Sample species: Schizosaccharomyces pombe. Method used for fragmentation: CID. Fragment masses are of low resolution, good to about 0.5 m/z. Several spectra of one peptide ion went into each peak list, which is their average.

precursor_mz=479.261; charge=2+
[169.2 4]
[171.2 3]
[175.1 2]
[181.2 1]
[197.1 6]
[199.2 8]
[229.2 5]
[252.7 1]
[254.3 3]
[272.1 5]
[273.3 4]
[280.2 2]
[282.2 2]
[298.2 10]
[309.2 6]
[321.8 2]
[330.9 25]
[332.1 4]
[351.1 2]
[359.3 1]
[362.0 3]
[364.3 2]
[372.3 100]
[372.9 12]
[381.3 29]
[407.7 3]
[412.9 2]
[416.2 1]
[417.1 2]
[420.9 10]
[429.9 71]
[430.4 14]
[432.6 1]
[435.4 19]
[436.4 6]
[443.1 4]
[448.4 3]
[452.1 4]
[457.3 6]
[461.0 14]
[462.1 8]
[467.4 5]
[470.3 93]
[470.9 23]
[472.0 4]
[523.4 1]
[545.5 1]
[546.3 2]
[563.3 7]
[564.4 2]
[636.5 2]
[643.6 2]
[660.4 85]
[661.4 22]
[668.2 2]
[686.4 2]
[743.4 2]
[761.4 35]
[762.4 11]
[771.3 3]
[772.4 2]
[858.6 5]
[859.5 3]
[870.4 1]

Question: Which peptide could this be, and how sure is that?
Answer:
1) VPTPQYPR (near certain, 99%)

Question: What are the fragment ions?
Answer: 372.3 is y6-H2O++ | 470.3 is prec-H2O++ | 660.4 is y5 | 429.9 is y7++ | 761.4 is y6 | 381.3 is y6++ | 330.9 is y5++ | 661.4 is y5 isotope | 435.4 is y3 | 762.4 is y6 isotope | 298.2 is b3 | 420.9 is y7-H2O++ | 563.3 is y4 | 436.4 is y3 isotope | 197.1 is b2 | 858.6 is y7 | 272.1 is y2 | 169.2 is a2 | 859.5 is y7 isotope | 686.4 is b6 | 282.2 is y4++ | 564.4 is y4 isotope | 175.1 is y1

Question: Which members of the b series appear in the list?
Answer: b2, b3 and b6.

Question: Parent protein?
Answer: Intermembrane lipid transfer protein vps1302 (vps1302, O42926), residues 735 to 742.